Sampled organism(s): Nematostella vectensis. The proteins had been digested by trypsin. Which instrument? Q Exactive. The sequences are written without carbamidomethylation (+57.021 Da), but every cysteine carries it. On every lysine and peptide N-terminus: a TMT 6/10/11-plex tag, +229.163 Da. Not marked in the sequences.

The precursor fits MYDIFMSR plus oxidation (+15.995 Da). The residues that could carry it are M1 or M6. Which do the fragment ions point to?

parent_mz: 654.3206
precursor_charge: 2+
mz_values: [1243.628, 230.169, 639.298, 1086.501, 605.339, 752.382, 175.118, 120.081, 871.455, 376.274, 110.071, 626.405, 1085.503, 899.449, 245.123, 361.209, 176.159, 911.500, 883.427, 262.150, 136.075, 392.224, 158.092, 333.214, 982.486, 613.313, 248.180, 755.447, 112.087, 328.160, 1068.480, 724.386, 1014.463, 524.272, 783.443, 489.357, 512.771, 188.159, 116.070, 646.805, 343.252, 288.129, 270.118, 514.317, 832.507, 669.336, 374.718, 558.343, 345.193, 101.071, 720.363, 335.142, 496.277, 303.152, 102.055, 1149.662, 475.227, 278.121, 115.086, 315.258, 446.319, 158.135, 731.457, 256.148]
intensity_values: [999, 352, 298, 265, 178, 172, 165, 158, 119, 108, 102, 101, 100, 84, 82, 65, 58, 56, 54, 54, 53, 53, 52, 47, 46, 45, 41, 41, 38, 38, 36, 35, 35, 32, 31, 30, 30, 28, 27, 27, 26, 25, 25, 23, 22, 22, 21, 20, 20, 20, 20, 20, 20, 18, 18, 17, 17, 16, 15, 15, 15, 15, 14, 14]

The modification must be on M6, not on M1, to fit b3 at 639.298, b4 at 752.382 and b5 at 899.449. M6 is the modified position, so the peptide reads MYDIFM[Oxidation]SR.

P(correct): 99%
Peak labels:
* 175.118 = y1
* 262.150 = y2
* 669.336 = y5
* 361.209 = b1
* 524.272 = b2
* 639.298 = b3
* 752.382 = b4
* 899.449 = b5
* 158.092 = y1-NH3
* 245.123 = y2-NH3
* 270.118 = y4-NH3(2+)
* 605.339 = y5-CH4SO
* 720.363 = y6-CH4SO
* 883.427 = y7-CH4SO
* 982.486 = b6-CH4SO
* 333.214 = a1
* 496.277 = a2
* 724.386 = a4
* 871.455 = a5
* 112.087 = R-NH3 immonium
* 120.081 = F immonium
* 136.075 = Y immonium
* 230.169 = intact tag